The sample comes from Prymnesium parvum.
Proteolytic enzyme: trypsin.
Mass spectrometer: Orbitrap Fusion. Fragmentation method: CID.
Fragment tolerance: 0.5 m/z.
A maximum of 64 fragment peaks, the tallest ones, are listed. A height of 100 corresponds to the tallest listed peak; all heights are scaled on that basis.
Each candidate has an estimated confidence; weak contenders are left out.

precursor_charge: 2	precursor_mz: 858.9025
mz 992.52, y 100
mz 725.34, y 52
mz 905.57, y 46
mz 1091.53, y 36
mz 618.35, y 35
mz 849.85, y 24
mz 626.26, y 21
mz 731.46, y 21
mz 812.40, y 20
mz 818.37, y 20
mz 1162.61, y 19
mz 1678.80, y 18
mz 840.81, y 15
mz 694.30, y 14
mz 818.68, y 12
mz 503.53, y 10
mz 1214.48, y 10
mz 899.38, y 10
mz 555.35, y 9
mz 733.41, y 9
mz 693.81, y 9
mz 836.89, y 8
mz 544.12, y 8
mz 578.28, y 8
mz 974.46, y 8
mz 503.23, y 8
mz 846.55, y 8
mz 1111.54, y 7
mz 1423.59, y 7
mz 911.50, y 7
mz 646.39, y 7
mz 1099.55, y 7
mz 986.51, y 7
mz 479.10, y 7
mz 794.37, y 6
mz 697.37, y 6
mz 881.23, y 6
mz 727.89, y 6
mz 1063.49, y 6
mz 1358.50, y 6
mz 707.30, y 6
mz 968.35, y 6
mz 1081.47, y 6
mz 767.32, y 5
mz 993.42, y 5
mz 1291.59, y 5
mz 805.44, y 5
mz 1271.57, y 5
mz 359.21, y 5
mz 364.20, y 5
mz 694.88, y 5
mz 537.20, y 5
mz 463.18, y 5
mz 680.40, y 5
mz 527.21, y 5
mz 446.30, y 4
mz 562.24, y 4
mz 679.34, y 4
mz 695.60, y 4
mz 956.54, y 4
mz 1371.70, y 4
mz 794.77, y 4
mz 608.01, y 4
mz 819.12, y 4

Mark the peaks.
y3 (359.21), y4 (446.30), y5 (503.23), y6 (618.35), y7 (731.46), y8 (818.37), y9 (905.57), y10 (992.52), y11 (1091.53), y12 (1162.61), y13 (1291.59), y13 2+ (646.39), y14 2+ (727.89), b4 (555.35), b5 (626.26), b6 (725.34), b7 (812.40), b8 (899.38), b9 (986.51), b10 (1099.55), b11 (1214.48), b12 (1271.57), b13 (1358.50), y10-H2O (974.46), b4-H2O (537.20), b6-H2O (707.30), b7-H2O (794.37), b9-H2O (968.35), b10-H2O (1081.47), a4 (527.21), a6 (697.37), precursor-H2O 2+ (849.85), y10 isotope (993.42)

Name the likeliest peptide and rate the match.
FDYEAVSSSLDGSLAR (99%)

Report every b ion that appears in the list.
b4, b5, b6, b7, b8, b9, b10, b11, b12 and b13.